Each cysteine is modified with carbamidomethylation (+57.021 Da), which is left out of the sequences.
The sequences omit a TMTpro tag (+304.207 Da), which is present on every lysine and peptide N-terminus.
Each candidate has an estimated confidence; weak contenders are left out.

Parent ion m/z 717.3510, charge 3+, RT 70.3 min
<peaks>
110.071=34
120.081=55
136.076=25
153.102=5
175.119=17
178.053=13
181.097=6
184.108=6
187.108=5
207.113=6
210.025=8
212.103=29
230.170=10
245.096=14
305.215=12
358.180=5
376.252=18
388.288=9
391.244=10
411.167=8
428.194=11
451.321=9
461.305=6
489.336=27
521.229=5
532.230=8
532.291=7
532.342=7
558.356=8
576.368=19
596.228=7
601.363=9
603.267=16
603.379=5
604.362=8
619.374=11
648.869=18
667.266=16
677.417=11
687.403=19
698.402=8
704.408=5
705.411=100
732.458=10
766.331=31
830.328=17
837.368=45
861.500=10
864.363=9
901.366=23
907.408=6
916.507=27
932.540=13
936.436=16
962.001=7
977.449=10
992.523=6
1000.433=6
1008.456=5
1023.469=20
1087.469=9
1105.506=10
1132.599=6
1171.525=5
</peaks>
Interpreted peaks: 120.08 immonium F; 136.08 immonium Y; 175.12 y1+; 184.11 internal PN-CO; 187.11 internal SV; 212.10 internal PN; 305.22 whole tag; 376.25 b1+; 489.34 b2+; 532.23 y4-CH4SO+; 558.36 b3-H2O+; 576.37 b3+; 596.23 y4+; 603.27 y5-CH4SO+; 667.27 y5+; 677.42 a4+; 687.40 b4-H2O+; 705.41 b4+; 766.33 y6-CH4SO+; 830.33 y6+; 837.37 y7-CH4SO+; 901.37 y7+; 916.51 b6+; 936.44 y8-CH4SO+; 1000.43 y8+; 1023.47 y9-CH4SO+; 1087.47 y9+; 1132.60 b8-H2O+
Leading candidate: AISEPNFSVAYANM(ox)CR
Match confidence: very high
Modifications: oxidation on M14; Elemental formula: C86[13C]7H145N23[15N]2O29S2; Calculated monoisotopic mass: 2149.0257 Da; Mass error: +2.5 ppm; Bond coverage: 12 of 15; Species: Mus musculus; Order taken from the database: P5-N6, N13-C15

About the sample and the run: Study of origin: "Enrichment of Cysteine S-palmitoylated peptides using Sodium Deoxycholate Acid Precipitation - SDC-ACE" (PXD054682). The study covers Acyrthosiphon pisum and Mus musculus. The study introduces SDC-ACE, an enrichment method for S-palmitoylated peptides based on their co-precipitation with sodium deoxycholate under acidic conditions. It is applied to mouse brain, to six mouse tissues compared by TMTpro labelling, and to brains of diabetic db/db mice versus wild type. The digest was prepared with trypsin. Acquired with HCD fragmentation.